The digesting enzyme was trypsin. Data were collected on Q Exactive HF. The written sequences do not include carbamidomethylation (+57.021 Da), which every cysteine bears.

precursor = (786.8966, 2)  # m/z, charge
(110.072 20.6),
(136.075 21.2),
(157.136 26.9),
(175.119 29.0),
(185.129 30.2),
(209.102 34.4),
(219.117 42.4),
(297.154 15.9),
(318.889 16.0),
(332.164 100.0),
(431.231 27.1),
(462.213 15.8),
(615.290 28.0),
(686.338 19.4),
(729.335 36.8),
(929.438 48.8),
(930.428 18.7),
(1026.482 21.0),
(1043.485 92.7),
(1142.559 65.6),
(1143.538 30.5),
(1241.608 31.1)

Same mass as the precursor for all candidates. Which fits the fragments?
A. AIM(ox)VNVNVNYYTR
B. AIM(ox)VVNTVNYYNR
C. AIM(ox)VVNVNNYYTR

Option B. Matched ions (b and y): 7 for A, 10 for B and 8 for C.

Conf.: very high
Peaks accounted for: imm. Y at 136.08, a2 at 157.14, y1 at 175.12, b2 at 185.13, b3 at 332.16, b4 at 431.23, y4 at 615.29, y5 at 729.34, y7 at 929.44, y8-NH3 at 1026.48, y8 at 1043.49, y9 at 1142.56, y10 at 1241.61